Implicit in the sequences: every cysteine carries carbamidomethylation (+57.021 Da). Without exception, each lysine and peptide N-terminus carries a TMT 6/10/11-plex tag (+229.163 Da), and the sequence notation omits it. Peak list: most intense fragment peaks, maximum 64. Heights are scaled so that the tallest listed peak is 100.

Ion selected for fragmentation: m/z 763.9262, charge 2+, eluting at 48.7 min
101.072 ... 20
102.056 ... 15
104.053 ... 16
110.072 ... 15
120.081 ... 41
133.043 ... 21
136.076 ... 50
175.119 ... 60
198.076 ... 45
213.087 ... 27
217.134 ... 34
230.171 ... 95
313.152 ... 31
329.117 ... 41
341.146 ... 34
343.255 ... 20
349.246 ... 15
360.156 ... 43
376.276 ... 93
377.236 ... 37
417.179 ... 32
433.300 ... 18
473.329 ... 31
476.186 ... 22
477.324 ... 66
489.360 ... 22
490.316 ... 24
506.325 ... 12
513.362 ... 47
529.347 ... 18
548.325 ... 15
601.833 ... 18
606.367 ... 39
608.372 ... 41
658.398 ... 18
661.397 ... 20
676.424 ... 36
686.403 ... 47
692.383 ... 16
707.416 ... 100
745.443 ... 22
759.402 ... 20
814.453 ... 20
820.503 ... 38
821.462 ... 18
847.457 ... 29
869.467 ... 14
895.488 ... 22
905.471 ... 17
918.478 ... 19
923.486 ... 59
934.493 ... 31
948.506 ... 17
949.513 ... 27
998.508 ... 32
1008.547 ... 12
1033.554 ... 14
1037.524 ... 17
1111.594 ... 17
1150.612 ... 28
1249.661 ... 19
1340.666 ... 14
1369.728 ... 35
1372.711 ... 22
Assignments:
175.119 y1 +R
529.347 y4 +LLQ
658.398 y5 +E
1037.524 y8 +SYE
1150.612 y9 +L
377.236 b1 +F
490.316 b2 +L
869.467 b5 +SYE
998.508 b6 +E
1111.594 b7 +L
349.246 a1
101.072 Imm-Q
102.056 Imm-E
120.081 Imm-F
136.076 Imm-Y
230.171 cleaved tag
Shortlist:
1. FLSYEELLQR (confidence 99%)
Chemical formula: C68[13C]4H112N15[15N]O20
Calculated monoisotopic mass: 1525.8343 Da
Intensity explained: 26%
Bonds covered: 6 of 9
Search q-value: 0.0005
Measured neutral mass: 1525.838 Da
Peptide ends: one end was not made by the enzyme
Order not shown by the fragments: S3-E5, L8-Q9

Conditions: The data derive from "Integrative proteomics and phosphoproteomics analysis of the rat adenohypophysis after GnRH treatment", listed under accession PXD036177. The sample analysed here came from Rattus norvegicus. Recorded for this sample: material: adenohypophysis; multiplexed conditions: negative control and GnRH (gonadorelin) treated. The proteins had been digested by trypsin. Peptides were fragmented with HCD and the spectra were recorded on Q Exactive HF.